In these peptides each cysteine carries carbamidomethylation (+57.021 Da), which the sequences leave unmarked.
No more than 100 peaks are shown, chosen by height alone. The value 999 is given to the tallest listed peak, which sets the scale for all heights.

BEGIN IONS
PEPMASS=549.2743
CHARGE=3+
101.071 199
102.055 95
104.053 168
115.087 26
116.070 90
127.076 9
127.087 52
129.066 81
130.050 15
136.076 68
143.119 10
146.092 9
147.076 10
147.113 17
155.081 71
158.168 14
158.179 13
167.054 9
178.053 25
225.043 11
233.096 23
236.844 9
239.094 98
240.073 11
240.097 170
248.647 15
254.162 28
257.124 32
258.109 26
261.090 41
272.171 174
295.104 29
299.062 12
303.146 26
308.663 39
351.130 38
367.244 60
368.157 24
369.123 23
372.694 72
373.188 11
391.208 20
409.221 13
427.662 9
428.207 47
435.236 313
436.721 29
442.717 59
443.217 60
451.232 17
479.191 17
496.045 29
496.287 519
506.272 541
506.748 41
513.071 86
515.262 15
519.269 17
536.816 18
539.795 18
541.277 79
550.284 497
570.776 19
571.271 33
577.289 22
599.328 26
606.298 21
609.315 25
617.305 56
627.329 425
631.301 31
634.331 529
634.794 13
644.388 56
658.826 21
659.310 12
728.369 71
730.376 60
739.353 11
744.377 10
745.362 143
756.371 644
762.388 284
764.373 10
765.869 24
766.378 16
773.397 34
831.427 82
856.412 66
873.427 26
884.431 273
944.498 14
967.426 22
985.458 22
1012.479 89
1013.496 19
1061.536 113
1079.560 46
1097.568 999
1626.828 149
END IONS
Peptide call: RPLEMEQQQAYRP
Conf.: almost certain, 99%
Mods: none | Chemical formula: C70H112N22O22S | Intensity explained: 60% | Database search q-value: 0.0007 | From protein: Heterogeneous nuclear ribonucleoprotein U-like protein 1 (HNRNPUL1, Q9BUJ2) | Protein positions: 127-139 | Species: Homo sapiens | Precursor neutral mass: 1644.801 Da | Cleavage: one end was not made by the enzyme | Residues the ladder does not order: none
Peak labels: 101.071 [immonium Q]; 102.055 [immonium E]; 104.053 [immonium M]; 116.070 [y1]; 136.076 [immonium Y]; 233.096 [internal EM-28]; 240.097 [internal EQ-18]; 248.647 [b4^2]; 254.162 [b2]; 257.124 [internal QQ]; 258.109 [internal EQ]; 261.090 [internal EM]; 272.171 [y2]; 367.244 [b3]; 373.188 [y6-17^2]; 391.208 [internal AYR]; 435.236 [y3]; 442.717 [b7^2]; 443.217 [b7^2 M+1]; 496.287 [b4]; 506.272 [y4]; 506.748 [b8^2]; 519.269 [internal QAYR]; 570.776 [b9^2]; 606.298 [b10^2]; 609.315 [b5-18]; 617.305 [y5-17]; 627.329 [b5]; 634.331 [y5]; 739.353 [b6-17]; 745.362 [y12^2]; 756.371 [b6]; 762.388 [y6]; 765.869 [b12^2]; 873.427 [y7-17]; 884.431 [b7]; 1012.479 [b8]

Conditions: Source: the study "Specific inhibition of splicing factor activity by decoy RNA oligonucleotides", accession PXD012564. Organism of origin: Homo sapiens. Recorded for this sample: strain: HEK293; material: nuclear extract; extract: biotinylated RNA oligonucleotide pull-down. The digesting enzyme was trypsin. Analysis was carried out on Q Exactive. Processing: isotope clusters collapsed and converted to charge 1; other peaks left as measured.